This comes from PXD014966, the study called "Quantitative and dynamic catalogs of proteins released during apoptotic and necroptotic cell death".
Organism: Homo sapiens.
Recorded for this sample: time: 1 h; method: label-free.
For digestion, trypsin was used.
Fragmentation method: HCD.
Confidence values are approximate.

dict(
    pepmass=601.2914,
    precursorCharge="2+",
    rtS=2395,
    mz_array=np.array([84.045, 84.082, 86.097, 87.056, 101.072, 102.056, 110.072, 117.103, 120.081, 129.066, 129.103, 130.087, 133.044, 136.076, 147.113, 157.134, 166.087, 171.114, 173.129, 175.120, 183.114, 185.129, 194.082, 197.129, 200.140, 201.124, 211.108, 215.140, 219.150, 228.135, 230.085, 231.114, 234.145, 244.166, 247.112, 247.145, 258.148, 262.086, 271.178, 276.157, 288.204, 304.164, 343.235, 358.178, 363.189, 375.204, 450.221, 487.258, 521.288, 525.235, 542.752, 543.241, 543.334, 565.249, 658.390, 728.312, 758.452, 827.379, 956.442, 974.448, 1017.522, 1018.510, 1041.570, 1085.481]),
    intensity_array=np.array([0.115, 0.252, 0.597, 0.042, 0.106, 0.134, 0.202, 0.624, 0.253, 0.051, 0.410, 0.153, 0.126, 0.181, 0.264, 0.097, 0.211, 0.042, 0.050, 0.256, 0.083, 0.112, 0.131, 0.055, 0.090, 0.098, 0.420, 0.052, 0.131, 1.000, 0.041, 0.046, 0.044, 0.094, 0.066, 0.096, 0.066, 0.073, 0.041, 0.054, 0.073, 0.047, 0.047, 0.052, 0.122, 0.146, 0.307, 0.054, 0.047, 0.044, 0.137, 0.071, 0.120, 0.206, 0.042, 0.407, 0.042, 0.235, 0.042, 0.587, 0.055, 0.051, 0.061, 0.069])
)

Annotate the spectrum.
84.045 Imm-E-H2O | 84.082 Imm-K-NH3 | 101.072 Imm-Q | 102.056 Imm-E | 120.081 Imm-F | 129.103 y(1)-H2O+ | 130.087 y(1)-NH3+ | 136.076 Imm-Y | 147.113 y(1)+ | 200.140 a(2)+ | 211.108 b(2)-NH3+ | 219.150 int. FV-CO | 228.135 b(2)+ | 247.145 int. FV | 258.148 y(2)-H2O+ | 276.157 y(2)+ | 358.178 b(3)-NH3+ | 363.189 y(3)+ | 375.204 b(3)+ | 450.221 y(4)+ | 525.235 int. FVYD | 542.752 y(9)-H2O++ | 543.241 y(9)-NH3++ | 565.249 y(5)+ | 728.312 y(6)+ | 827.379 y(7)+ | 956.442 y(8)-H2O+ | 974.448 y(8)+ | 1085.481 y(9)-NH3+

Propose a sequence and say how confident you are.
VQFVYDSSEK
P(correct): 0.99

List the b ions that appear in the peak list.
b2 and b3.

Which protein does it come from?
Lysosome-associated membrane glycoprotein 5 (LAMP5, Q9UJQ1), residues 141 to 150.